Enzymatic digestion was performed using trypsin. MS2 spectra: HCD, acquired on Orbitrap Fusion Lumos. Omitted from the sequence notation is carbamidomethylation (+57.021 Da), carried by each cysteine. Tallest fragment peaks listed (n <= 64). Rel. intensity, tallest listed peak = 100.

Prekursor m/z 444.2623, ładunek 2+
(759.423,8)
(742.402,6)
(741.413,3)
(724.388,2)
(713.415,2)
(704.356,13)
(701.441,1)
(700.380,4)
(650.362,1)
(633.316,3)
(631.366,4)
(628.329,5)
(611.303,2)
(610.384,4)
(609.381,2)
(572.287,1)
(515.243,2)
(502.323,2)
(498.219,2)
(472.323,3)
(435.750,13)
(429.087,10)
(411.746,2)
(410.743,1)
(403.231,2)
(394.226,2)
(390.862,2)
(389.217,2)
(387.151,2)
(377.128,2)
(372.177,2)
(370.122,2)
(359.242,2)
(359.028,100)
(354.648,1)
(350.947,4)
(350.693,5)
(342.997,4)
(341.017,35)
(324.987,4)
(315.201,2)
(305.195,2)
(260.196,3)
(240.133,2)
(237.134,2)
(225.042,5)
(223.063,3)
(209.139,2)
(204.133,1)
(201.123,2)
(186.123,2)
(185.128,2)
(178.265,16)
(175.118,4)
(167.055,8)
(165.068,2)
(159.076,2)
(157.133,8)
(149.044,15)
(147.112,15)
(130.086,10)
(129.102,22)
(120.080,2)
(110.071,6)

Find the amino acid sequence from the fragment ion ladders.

Precursor neutral mass is 886.510 Da (m/z 444.2623, charge state 2+).

y ladder, read from the C-terminal end, beginning with water plus a proton (19.018):
y1 147.112: +128.094 = K
y2 260.196: +113.084 = L/I
y4 502.323: +242.127 = tentatively E + L/I, or K + N, order unknown
y5 631.366: +129.043 = E
y6 759.423: +128.057 = Q
Final y -> MH+: 128.09 = K

b series | from N-terminus | start H+ (1.007):
b? 515.243: +514.236 = residues left unassigned
b? 628.329: +113.086 = L/I
b? 741.413: +113.084 = L/I
Delta (MH+ - H2O - last b): 128.09 = K

b 515.243 plus y 502.323 differs from the neutral mass plus two protons by 129.04 = E

This spectrum was matched to KQEELLK, which has a computed mass of 886.512 Da. The ladders do not distinguish L from I.

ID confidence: 0.98
Marked peaks: y1 (147.112), y2 (260.196), y4 (502.323), y5 (631.366), y6 (759.423), b4 (515.243), b5 (628.329), b6 (741.413), y1-18 (129.102), y1-17 (130.086), y6-17 (742.402), b2-17 (240.133), b4-17 (498.219), b5-17 (611.303), b6-17 (724.388), a6 (713.415), precursor-17^2 (435.750)